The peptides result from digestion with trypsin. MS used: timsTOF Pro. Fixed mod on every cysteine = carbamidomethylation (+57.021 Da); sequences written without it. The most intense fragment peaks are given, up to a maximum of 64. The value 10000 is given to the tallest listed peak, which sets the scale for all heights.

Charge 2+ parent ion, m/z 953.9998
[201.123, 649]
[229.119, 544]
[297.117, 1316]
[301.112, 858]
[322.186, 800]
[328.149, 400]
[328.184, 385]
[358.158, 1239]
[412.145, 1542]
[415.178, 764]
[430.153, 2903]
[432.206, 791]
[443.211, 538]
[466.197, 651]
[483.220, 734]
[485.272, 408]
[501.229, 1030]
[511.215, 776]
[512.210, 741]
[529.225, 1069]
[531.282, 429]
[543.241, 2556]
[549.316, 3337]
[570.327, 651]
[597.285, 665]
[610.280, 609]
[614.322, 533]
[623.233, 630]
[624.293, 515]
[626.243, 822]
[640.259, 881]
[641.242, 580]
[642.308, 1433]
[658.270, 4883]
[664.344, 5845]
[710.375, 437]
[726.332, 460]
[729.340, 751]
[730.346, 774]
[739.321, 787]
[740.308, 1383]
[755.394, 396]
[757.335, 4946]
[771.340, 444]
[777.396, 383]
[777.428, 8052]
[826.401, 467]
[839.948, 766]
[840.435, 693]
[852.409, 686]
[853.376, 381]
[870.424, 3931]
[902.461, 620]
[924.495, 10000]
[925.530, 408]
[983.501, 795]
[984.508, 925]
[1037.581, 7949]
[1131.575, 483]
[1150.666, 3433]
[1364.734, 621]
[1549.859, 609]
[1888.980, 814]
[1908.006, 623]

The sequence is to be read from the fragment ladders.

Neutral precursor mass: 1905.985 Da, from m/z 953.9998 at charge 2+.

y ions in order from the C-terminus, measured from water plus a proton (19.018):
y2 322.186: +303.168 = possibly F + R
y4 549.316: +227.130 = possibly A + R, or L/I + N, or Q + V
y5 664.344: +115.028 = D
y6 777.428: +113.084 = L/I
y7 924.495: +147.067 = F
y8 1037.581: +113.086 = L/I
y9 1150.666: +113.085 = L/I
y? 1549.859: +399.193 = a gap, not read here
Spacing between the final y ion and MH+: 357.13 = a gap, not read here

b series, read from the N-terminus, beginning at a proton (1.007):
b2 229.119: +228.112 = possibly D + L/I, or E + V, or M + P
b3 358.158: +129.039 = E
b4 415.178: +57.020 = G
b5 543.241: +128.063 = Q
b6 658.270: +115.029 = D
b7 757.335: +99.065 = V
b8 870.424: +113.089 = L/I
b9 983.501: +113.077 = L/I

Together the steps give [228.112]EGQDVLLFLD[227.130][303.168], with each open stretch written as its mass. Read L as L or I.

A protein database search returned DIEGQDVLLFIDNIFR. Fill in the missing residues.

DI weighs 228.111, for the gap of 228.112.
NI weighs 227.127, for the gap of 227.130.
FR weighs 303.170, for the gap of 303.168.
Its calculated mass is 1905.984 Da, and the precursor gives 1905.985.

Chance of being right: 0.99
Annotation:
201.123	a2
229.119	b2
322.186	y2
358.158	b3
415.178	b4
543.241	b5
549.316	y4
640.259	b6-H2O
641.242	b6-NH3
658.270	b6
664.344	y5
729.340	a7
739.321	b7-H2O
740.308	b7-NH3
757.335	b7
777.428	y6
839.948	y14++
852.409	b8-H2O
870.424	b8
924.495	y7
983.501	b9
984.508	b9 M+1
1037.581	y8
1150.666	y9
1549.859	y13